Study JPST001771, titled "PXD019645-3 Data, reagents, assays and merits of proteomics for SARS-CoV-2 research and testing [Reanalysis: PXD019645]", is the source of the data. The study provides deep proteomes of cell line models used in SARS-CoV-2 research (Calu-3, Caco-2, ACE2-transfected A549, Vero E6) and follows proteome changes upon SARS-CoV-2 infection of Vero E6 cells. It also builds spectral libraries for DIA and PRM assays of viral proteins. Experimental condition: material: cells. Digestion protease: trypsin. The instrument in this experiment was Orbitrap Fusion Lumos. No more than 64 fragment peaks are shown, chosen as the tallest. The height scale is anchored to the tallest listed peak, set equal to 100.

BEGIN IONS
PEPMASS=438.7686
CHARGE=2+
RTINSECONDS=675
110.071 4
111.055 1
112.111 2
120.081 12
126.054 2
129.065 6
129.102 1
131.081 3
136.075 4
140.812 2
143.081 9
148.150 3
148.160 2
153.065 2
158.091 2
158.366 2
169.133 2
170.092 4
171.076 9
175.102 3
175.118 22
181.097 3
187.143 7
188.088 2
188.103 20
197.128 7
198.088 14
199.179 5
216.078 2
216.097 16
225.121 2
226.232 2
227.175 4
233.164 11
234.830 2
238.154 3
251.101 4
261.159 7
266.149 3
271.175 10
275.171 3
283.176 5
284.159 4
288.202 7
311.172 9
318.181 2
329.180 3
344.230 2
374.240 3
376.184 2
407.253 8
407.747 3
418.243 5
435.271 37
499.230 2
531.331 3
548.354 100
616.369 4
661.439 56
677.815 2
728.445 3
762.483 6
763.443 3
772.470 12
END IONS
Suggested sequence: NTILFLR, tentative or NTLIFIR, tentative
The sequence fits with Ile and with Leu.
Assignments, assuming the first: 120.08 immonium F; 158.09 y1-NH3; 175.12 y1; 188.10 a2; 198.09 b2-H2O; 199.18 internal-IL-CO; 216.10 b2; 227.18 internal-IL; 233.16 internal-LF-CO; 261.16 internal-LF; 271.18 y2-NH3; 288.20 y2; 311.17 b3-H2O; 329.18 b3; 374.24 internal-ILF; 418.24 y3-NH3; 435.27 y3; 531.33 y4-NH3; 548.35 y4; 661.44 y5; 762.48 y6